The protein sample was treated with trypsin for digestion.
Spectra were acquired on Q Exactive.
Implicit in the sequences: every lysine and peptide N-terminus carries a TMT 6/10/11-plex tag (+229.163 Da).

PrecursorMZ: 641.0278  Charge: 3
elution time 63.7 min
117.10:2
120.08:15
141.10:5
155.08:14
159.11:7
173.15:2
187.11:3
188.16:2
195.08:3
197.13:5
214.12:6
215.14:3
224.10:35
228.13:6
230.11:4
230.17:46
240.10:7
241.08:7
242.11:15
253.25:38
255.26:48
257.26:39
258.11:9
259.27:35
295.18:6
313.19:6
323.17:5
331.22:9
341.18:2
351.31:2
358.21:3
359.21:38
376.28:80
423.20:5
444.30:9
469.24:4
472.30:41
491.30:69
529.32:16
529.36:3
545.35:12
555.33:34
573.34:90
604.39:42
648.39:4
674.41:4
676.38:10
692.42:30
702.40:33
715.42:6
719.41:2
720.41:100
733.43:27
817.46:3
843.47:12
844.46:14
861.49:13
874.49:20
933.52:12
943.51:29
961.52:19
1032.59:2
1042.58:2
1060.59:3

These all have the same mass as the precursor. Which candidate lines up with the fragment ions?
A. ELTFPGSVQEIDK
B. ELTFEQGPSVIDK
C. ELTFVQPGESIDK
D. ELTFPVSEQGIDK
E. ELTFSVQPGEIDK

A fits best.

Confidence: 99%
Marked peaks: 120.08 imm. F, 155.08 int PG, 159.11 int SV-CO, 187.11 int SV, 197.13 int LT-H2O, 215.14 int LT, 224.10 int PGS-H2O, 228.13 int VQ, 230.11 int QE-CO, 230.17 tag ion, 240.10 int QE-H2O, 242.11 int PGS, 258.11 int QE, 331.22 a1, 341.18 int PGSV, 358.21 y4-H2O(2+), 359.21 b1, 376.28 y1, 444.30 a2, 469.24 int PGSVQ, 472.30 b2, 491.30 y2, 545.35 a3, 555.33 b3-H2O, 573.34 b3, 604.39 y3, 692.42 a4, 702.40 b4-H2O, 715.42 y4-H2O, 720.41 b4, 733.43 y4, 817.46 b5, 843.47 y5-H2O, 844.46 y5-NH3, 861.49 y5, 874.49 b6, 933.52 a7, 943.51 b7-H2O, 961.52 b7, 1032.59 a8, 1042.58 b8-H2O, 1060.59 b8